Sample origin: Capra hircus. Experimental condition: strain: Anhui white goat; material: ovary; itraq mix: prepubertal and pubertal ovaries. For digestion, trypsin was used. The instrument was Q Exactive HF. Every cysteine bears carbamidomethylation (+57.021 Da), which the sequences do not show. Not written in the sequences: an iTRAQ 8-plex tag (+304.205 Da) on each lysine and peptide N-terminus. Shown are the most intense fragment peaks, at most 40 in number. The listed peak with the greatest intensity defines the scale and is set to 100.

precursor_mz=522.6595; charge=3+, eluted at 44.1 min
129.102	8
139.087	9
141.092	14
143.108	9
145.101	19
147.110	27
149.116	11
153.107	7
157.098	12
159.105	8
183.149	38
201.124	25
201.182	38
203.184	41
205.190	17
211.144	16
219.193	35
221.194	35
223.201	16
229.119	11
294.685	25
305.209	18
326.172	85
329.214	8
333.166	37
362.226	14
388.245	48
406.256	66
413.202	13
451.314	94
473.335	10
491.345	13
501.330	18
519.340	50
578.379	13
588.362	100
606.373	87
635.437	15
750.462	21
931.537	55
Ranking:
1) TISPLDLAK: 99%
Mods: only the fixed ones
Monoisotopic mass: 1564.9650 Da
Error: -5.3 ppm
Explained intensity: 62%
Backbone bonds with an ion: 6 of 8
Observed mass: 1564.957 Da
Cleavage: one end was not made by the enzyme
Order not shown by the fragments: P4-L5, L7-A8
Annotation: 183.149 [int(PL-CO)] | 201.124 [int(IS)] | 211.144 [int(PL)] | 229.119 [int(LD)] | 305.209 [whole tag] | 326.172 [int(PLD)] | 406.256 [b1] | 413.202 [int(SPLD)] | 451.314 [y1] | 491.345 [a2] | 501.330 [b2-H2O] | 519.340 [b2] | 578.379 [a3] | 588.362 [b3-H2O] | 606.373 [b3] | 635.437 [y3] | 750.462 [y4] | 931.537 [b6]